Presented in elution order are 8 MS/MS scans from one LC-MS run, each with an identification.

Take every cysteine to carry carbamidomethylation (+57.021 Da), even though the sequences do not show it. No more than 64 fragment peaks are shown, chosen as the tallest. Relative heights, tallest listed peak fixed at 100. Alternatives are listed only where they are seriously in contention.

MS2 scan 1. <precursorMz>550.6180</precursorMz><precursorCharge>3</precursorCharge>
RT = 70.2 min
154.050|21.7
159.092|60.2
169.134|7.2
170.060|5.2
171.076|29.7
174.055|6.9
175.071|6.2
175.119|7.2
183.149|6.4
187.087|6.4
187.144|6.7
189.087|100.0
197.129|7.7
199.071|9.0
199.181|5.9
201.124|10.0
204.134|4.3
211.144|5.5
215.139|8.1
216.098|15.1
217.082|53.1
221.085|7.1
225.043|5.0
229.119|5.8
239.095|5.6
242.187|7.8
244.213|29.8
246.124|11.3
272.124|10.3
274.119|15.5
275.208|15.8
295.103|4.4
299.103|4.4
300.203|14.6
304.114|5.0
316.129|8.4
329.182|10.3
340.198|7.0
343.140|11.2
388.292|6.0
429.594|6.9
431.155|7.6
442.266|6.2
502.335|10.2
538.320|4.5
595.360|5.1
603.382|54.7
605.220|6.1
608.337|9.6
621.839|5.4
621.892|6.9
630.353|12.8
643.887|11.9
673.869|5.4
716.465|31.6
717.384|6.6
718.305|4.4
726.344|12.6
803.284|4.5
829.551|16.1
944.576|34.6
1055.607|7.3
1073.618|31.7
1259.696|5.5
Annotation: {"y2": 275.208, "y3": 388.292, "y4": 502.335, "y5": 603.382, "y6": 716.465, "y7": 829.551, "y8": 944.576, "y9": 1073.618, "y10": 1259.696, "y10 2+": 630.353, "y11 2+": 673.869, "y12 2+": 717.384, "b2": 217.082, "b3": 304.114, "y9-H2O": 1055.607, "y10-NH3 2+": 621.839, "b2-H2O": 199.071, "b7-H2O": 803.284, "a2": 189.087, "int(SS)": 175.071, "int(IT-CO)": 187.144, "int(IT-H2O)": 197.129, "int(DL-CO)": 201.124, "int(IT)": 215.139, "int(TN)": 216.098, "int(DL)": 229.119, "int(IK)": 242.187, "int(SW-CO)": 246.124, "int(SW)": 274.119, "int(WE)": 316.129, "int(ITN)": 329.182, "int(WED)": 431.155, "int(LITN)": 442.266, "imm. W": 159.092}
Assignment: SESSWEDLITNIKK [0.99]
Bonds covered: 11 of 13
Organism: Entamoeba histolytica

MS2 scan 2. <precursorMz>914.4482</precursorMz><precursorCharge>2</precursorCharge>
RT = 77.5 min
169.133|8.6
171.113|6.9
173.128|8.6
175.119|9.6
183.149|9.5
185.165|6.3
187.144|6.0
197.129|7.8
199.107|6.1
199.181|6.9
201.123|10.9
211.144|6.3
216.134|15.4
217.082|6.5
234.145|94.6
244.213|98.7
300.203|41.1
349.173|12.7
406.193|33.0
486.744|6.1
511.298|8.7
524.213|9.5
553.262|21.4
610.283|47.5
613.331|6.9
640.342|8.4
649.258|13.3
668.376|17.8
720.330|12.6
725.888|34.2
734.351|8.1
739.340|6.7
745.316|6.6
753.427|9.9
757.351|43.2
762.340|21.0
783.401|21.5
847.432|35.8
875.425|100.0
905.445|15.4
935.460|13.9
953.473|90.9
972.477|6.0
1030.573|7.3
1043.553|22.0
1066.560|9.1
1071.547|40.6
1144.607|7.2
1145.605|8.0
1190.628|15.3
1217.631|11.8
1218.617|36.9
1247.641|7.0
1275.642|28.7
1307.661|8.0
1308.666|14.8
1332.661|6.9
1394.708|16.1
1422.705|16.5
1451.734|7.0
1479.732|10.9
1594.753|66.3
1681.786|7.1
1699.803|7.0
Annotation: {"y2": 234.145, "y3": 349.173, "y4": 406.193, "y5": 553.262, "y6": 610.283, "y7": 757.351, "y9": 953.473, "y10": 1066.560, "y12 2+": 668.376, "y13 2+": 725.888, "y14 2+": 783.401, "b5": 649.258, "b6": 762.340, "b7": 875.425, "b8": 972.477, "b8 2+": 486.744, "b9": 1071.547, "b10": 1218.617, "b11": 1275.642, "b12": 1422.705, "b13": 1479.732, "b14": 1594.753, "b15": 1681.786, "y2-H2O": 216.134, "y7-H2O": 739.340, "y9-H2O": 935.460, "b6-NH3": 745.316, "a6": 734.351, "a7": 847.432, "a9": 1043.553, "a10": 1190.628, "a11": 1247.641, "a12": 1394.708, "a13": 1451.734, "prec-H2O 2+": 905.445, "int(PV-CO)": 169.133, "int(IP-CO)": 183.149, "int(PV)": 197.129, "int(IP)": 211.144}
Assignment: FDDDRLIPVFGFGDSK [0.99]
Bonds covered: 14 of 15
Organism: Entamoeba histolytica

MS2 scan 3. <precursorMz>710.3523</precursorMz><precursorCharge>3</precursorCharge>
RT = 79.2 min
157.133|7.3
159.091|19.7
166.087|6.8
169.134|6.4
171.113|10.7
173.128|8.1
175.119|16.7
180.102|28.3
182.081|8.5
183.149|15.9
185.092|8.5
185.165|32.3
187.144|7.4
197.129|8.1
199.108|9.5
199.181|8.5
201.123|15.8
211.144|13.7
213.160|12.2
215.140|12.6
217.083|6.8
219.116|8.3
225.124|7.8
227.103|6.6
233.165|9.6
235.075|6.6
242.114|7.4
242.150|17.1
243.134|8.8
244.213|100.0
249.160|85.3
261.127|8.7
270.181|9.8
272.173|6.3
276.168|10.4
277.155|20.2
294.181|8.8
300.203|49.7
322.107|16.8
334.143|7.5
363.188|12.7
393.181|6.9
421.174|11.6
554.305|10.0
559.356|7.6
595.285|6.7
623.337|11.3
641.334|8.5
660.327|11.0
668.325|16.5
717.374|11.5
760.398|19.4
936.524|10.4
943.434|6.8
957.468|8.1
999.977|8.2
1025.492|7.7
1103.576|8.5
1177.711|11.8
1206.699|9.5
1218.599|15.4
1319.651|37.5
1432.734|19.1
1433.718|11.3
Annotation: {"y3": 363.188, "y5": 623.337, "y6": 760.398, "y9": 1103.576, "y10": 1218.599, "y11": 1319.651, "y11 2+": 660.327, "y12": 1432.734, "b2": 277.155, "a2": 249.160, "int(SSM(+15.99))": 322.107, "int(SM(+15.99)V)": 334.143, "int(SSM(+15.99)V)": 421.174}
Assignment: YISSM(+15.99)VLTDETIHFITDK [0.90]
Bonds covered: 8 of 17
Organism: Entamoeba histolytica

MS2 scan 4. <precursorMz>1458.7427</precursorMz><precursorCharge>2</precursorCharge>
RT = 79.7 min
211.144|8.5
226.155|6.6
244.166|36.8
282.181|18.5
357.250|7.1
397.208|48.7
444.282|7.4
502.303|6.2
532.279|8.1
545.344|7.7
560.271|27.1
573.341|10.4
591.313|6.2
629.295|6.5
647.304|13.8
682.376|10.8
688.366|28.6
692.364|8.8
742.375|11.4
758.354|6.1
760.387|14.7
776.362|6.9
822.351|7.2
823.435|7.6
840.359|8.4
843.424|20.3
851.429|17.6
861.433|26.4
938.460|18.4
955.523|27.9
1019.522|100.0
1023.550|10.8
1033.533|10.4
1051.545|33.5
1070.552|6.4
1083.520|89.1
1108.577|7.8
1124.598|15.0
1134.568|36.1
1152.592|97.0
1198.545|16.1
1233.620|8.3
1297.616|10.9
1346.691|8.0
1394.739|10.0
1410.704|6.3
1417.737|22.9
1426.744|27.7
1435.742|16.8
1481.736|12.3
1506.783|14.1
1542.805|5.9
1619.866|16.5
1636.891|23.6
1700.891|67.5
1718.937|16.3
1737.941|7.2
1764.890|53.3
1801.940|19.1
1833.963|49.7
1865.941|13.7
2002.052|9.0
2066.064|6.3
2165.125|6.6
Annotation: {"y2": 244.166, "y3": 357.250, "y4": 444.282, "y5": 591.313, "y6": 692.364, "y9": 1083.520, "y10": 1198.545, "y11": 1297.616, "y12": 1410.704, "y13": 1481.736, "y16": 1764.890, "y17": 1865.941, "y19": 2066.064, "y19 2+": 1033.533, "b4": 502.303, "b5": 573.341, "b6": 688.366, "b7": 851.429, "b8": 938.460, "b9": 1051.545, "b10": 1152.592, "b13": 1435.742, "b14": 1506.783, "b15": 1619.866, "b16": 1718.937, "b17": 1833.963, "y2-H2O": 226.155, "y9-CH4SO": 1019.522, "y11-CH4SO": 1233.620, "y16-CH4SO": 1700.891, "y17-CH4SO": 1801.940, "y19-CH4SO": 2002.052, "y20-CH4SO": 2165.125, "b13-H2O": 1417.737, "a5": 545.344, "a7": 823.435, "a9": 1023.550, "a10": 1124.598, "prec-CH4SO 2+": 1426.744, "int(PL)": 211.144, "int(PLA)": 282.181, "int(PLAD)": 397.208, "int(PLADY)": 560.271, "int(PLADYS)": 647.304}
Assignment: KYPLADYSLTPSVAIVDPM(+15.99)FTM(+15.99)SLPK [0.99]
Bonds covered: 17 of 25

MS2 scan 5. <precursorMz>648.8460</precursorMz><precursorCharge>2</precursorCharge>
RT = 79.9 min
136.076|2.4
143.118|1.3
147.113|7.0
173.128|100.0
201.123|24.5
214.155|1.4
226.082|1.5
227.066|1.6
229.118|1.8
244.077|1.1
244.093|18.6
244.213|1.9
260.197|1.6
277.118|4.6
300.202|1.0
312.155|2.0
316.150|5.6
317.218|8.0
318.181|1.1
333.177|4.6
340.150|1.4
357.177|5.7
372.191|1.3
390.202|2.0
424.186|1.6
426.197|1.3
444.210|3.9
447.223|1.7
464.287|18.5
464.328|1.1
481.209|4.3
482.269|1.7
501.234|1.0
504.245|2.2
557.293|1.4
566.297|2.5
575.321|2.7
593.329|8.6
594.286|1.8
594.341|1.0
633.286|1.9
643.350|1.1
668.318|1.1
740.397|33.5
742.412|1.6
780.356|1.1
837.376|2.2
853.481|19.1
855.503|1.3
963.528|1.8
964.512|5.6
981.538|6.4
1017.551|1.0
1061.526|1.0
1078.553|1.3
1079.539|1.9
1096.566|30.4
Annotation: {"y1": 147.113, "y2": 260.197, "y3": 317.218, "y4": 464.287, "y5": 593.329, "y6": 740.397, "y7": 853.481, "y8": 981.538, "y9": 1096.566, "b2": 201.123, "b3": 316.150, "b4": 444.210, "b5": 557.293, "y5-H2O": 575.321, "y8-H2O": 963.528, "y8-NH3": 964.512, "y8-H2O 2+": 482.269, "y9-H2O": 1078.553, "y9-NH3": 1079.539, "b4-H2O": 426.197, "a2": 173.128, "int(ID)": 229.118, "int(DQ)": 244.093, "int(FE)": 277.118, "int(FGI)": 318.181, "int(IDQ)": 357.177, "int(IFE-H2O)": 372.191, "int(IFE)": 390.202, "int(FEF)": 424.186, "int(EFGI)": 447.223, "int(FEFG)": 481.209, "int(DQIF)": 504.245}
Assignment: SIDQIFEFGIK [0.99]
Bonds covered: 9 of 10
Organism: Entamoeba histolytica

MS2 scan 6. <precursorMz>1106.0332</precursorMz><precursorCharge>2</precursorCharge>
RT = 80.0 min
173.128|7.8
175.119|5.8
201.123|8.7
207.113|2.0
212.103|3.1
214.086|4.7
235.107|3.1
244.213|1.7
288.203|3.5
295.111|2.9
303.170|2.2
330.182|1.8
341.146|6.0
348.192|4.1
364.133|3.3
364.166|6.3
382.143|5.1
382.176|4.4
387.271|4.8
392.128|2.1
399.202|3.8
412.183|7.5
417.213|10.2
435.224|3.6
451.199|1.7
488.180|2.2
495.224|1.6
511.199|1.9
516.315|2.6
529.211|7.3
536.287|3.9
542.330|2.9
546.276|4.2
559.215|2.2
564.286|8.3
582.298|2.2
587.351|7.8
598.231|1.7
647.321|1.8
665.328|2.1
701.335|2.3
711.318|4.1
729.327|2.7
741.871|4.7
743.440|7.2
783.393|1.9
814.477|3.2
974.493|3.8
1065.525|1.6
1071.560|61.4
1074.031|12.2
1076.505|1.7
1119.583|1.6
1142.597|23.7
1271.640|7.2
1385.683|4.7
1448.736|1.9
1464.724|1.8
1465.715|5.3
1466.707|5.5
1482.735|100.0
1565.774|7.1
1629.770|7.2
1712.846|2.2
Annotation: {"y1": 175.119, "y2": 288.203, "y3": 387.271, "y4": 516.315, "y5": 587.351, "y7": 743.440, "y8": 814.477, "y10": 1071.560, "y10 2+": 536.287, "y11": 1142.597, "y12": 1271.640, "y13": 1385.683, "y14": 1482.735, "y14 2+": 741.871, "y15": 1629.770, "b2": 201.123, "b3": 348.192, "b4": 435.224, "b6": 729.327, "y14-H2O": 1464.724, "y14-NH3": 1465.715, "y15-CH4SO": 1565.774, "y16-CH4SO": 1712.846, "b3-H2O": 330.182, "b4-H2O": 417.213, "b5-H2O": 564.286, "b6-CH4SO": 665.328, "b6-H2O": 711.318, "b10-CH4SO": 1076.505, "a2": 173.128, "a6": 701.335, "prec-CH4SO 2+": 1074.031, "int(FS-CO)": 207.113, "int(PN)": 212.103, "int(FS)": 235.107, "int(FM(+15.99))": 295.111, "int(PNE)": 341.146, "int(SFM(+15.99)-H2O)": 364.133, "int(FSF-H2O)": 364.166, "int(SFM(+15.99))": 382.143, "int(FSF)": 382.176, "int(PNEA)": 412.183, "int(M(+15.99)PNE)": 488.180, "int(FSFM(+15.99))": 529.211, "y14-NH3 isotope": 1466.707}
Assignment: SIFSFM(+15.99)PNEAPCAGVAEVLR [0.99]
Bonds covered: 16 of 19
Organism: Entamoeba histolytica

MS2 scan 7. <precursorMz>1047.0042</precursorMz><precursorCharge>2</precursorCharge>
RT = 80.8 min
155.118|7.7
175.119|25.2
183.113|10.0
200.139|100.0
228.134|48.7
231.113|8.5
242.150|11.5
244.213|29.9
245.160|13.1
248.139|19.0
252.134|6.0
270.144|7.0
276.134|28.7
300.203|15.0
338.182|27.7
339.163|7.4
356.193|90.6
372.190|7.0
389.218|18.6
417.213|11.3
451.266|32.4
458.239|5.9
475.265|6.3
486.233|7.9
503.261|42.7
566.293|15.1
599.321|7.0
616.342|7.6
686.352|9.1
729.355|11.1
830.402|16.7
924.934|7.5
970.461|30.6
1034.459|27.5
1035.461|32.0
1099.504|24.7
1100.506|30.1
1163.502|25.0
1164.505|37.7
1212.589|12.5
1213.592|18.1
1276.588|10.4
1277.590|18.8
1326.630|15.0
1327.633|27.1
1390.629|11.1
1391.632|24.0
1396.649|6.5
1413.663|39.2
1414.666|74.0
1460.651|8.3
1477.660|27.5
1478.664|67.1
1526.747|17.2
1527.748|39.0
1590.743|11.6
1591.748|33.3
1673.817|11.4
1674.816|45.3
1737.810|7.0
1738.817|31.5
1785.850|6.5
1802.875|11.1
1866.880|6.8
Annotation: {"y1": 175.119, "y2": 338.182, "y3": 451.266, "y4": 566.293, "y5": 729.355, "y6": 830.402, "y8": 1034.459, "y9": 1163.502, "y10": 1276.588, "y11": 1390.629, "y12": 1477.660, "y13": 1590.743, "y14": 1737.810, "b2": 228.134, "b3": 356.193, "b4": 503.261, "b5": 616.342, "y8-CH4SO": 970.461, "y9-CH4SO": 1099.504, "y10-CH4SO": 1212.589, "y11-CH4SO": 1326.630, "y12-CH4SO": 1413.663, "y13-CH4SO": 1526.747, "y14-CH4SO": 1673.817, "y15-NH3 2+": 924.934, "b3-NH3": 339.163, "b4-NH3": 486.233, "b5-NH3": 599.321, "b6-NH3": 686.352, "a2": 200.139, "a4": 475.265, "int(IQ)": 242.150, "int(QF-CO)": 248.139, "int(QF)": 276.134, "int(IQF)": 389.218, "y8 isotope": 1035.461, "y9-CH4SO isotope": 1100.506, "y10-CH4SO isotope": 1213.592}
Assignment: NIQFLSNLEGM(+15.99)TYDIYR [0.99]
Bonds covered: 14 of 16
Organism: Entamoeba histolytica

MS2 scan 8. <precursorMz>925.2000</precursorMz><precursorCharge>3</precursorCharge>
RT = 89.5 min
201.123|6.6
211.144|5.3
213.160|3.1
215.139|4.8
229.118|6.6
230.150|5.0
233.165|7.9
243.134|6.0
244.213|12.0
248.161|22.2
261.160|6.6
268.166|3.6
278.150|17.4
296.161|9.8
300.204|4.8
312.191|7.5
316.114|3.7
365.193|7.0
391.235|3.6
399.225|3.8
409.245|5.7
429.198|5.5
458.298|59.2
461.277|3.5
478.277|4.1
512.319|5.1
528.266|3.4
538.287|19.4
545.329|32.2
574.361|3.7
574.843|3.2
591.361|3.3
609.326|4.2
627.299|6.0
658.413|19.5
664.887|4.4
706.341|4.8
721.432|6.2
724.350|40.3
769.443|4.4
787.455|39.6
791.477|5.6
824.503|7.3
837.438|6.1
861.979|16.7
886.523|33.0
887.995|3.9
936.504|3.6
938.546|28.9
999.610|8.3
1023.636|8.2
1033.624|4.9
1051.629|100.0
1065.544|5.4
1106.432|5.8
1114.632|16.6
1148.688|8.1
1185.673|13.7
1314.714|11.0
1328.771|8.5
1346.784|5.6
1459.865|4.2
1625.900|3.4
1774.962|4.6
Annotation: {"y2": 248.161, "y4": 458.298, "y5": 545.329, "y6": 658.413, "y7": 787.455, "y8": 886.523, "y9": 999.610, "y10": 1114.632, "y11": 1185.673, "y12": 1314.714, "y15": 1625.900, "y16 2+": 861.979, "b2": 261.160, "b4": 461.277, "b5": 574.361, "b7": 824.503, "b8": 938.546, "b9": 1051.629, "b10": 1148.688, "b10 2+": 574.843, "b12": 1346.784, "b13": 1459.865, "b16": 1774.962, "b16 2+": 887.995, "y2-H2O": 230.150, "y7-H2O": 769.443, "b9-H2O": 1033.624, "b12-H2O": 1328.771, "b12-H2O 2+": 664.887, "b13-H2O 2+": 721.432, "a2": 233.165, "a9": 1023.636, "int(TV)": 201.123, "int(LP)": 211.144, "int(VL)": 213.160, "int(TI)": 215.139, "int(DL)": 229.118, "int(IE)": 243.134, "int(PPT-H2O)": 278.150, "int(PPT)": 296.161, "int(PTI)": 312.191, "int(EAD)": 316.114, "int(LHN)": 365.193, "int(ADLV)": 399.225, "int(LPPT)": 409.245, "int(IEAD)": 429.198, "int(LLHN)": 478.277, "int(PPTIE)": 538.287, "int(PPTIEA)": 609.326, "int(PTIEAD)": 627.299}
Assignment: IFTVLLHNLPPTIEADLVEISPITK [0.99]
Bonds covered: 18 of 24
Organism: Entamoeba histolytica

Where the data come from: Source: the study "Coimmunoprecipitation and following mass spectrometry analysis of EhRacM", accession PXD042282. Organism(s): Entamoeba histolytica HM-1:IMSS. The study asks which proteins bind the Rho small GTPase EhRacM, a negative regulator of macropinocytosis in Entamoeba histolytica. HA-tagged EhRacM and an empty HA vector (mock) were expressed in trophozoites, crosslinked, and immunoprecipitated with anti-HA. Three independent co-IP pairs were analysed by shotgun proteomics. Sample details: strain: HM-1:IMSS; material: trophozoites; genotype: empty vector (pEhEx-HA mock); treatment: DSP crosslinking; medium: BIS medium; extract: anti-HA co-immunoprecipitation eluate. The enzyme used for digestion was trypsin. Acquisition was done on Orbitrap Fusion Lumos.